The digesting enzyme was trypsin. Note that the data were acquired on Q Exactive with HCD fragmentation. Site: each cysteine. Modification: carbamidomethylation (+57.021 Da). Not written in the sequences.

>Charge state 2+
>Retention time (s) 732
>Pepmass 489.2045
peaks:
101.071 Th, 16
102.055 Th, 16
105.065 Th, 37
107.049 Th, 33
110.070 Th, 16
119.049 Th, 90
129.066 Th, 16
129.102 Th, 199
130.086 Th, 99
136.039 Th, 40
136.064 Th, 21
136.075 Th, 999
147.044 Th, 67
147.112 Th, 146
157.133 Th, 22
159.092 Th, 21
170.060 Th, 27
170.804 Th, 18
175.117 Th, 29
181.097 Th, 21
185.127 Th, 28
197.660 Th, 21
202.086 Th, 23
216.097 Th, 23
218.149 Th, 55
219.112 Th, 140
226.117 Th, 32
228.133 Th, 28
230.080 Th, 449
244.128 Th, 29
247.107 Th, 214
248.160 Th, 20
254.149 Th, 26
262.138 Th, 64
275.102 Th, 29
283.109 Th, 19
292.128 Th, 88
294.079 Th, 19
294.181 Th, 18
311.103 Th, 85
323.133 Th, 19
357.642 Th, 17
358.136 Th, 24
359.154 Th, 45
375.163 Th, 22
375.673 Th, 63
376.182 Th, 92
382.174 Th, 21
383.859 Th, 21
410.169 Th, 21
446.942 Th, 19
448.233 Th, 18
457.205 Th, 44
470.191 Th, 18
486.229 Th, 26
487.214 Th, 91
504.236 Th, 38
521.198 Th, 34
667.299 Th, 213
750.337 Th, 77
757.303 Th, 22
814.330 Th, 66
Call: YM(ox)YQNDK, 99%
Molecular formula: C42H60N10O15S
Calculated mass: 976.3960 Da
Precursor mass error: -1.6 ppm
Matched intensity: 63%
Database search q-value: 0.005
Neutral mass: 976.394 Da
Stretches of unproven order: none
Fragment assignments: 147.112: y1+, 262.138: y2+, 376.182: y3+, 504.236: y4+, 667.299: y5+, 814.330: y6+, 311.103: b2+, 129.102: y1-H2O+, 130.086: y1-NH3+, 244.128: y2-H2O+, 359.154: y3-NH3+, 486.229: y4-H2O+, 487.214: y4-NH3+, 750.337: y6-CH4SO+, 247.107: b2-CH4SO+, 410.169: b3-CH4SO+, 283.109: a2+, 457.205: p-CH4SO++, 292.128: internal-YQ, 358.136: internal-QND, 521.198: internal-YQND, 101.071: immonium Q, 136.075: immonium Y